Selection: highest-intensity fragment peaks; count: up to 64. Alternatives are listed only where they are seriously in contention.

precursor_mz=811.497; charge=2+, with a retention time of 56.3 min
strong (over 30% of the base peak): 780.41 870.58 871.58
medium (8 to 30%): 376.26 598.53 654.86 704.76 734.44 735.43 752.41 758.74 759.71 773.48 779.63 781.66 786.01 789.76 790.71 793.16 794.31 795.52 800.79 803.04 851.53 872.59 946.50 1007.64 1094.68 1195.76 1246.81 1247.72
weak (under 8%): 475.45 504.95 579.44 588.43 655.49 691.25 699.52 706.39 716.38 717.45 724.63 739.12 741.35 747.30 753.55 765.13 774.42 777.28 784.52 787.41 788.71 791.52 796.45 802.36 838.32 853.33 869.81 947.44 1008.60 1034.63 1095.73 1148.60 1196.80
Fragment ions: {"y1+ +K[TMT6plex]": 376.26, "y2+ +V": 475.45, "y3+ +I": 588.43, "y4+ +Q": 716.38, "y5+ +G": 773.48, "y6+ +P": 870.58, "y7+ +H": 1007.64, "y8+ +S": 1094.68, "y9+ +T": 1195.76, "y9++": 598.53, "y10++ +I": 654.86, "b7+": 752.41, "b10+ +PGQ": 1034.63, "b12+ +IV": 1246.81, "y4-NH3+": 699.52, "b7-H2O+": 734.44, "y4+ 13C": 717.45, "b7+ 13C": 753.55, "y5+ 13C": 774.42, "y6+ 13C": 871.58, "y7+ 13C": 1008.60, "y8+ 13C": 1095.73, "y9+ 13C": 1196.80}
Assignment: TIVITSHPGQIVK[TMT6plex]
Conf.: secure
Not ruled out: none
PTMs: a TMT 6/10/11-plex tag on K13 | Molecular formula: C71[13C]4H129N18[15N]O20 | Bonds covered: 10 of 12 | Observed mass: 1620.979 Da | Order not fixed by the main ion series: T1-V3

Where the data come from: Source organism: Homo sapiens. Recorded for this sample: material: GFP-trap pulldown from cultured cells; treatment: GFP-trap pull-down; method: TMT 10plex, high-pH fractionated, SPS-MS3, Proteome Discoverer result file. The proteins were cleaved with trypsin. Fragmentation technique: CID. The fragment scans are low resolution (about ±0.5 m/z).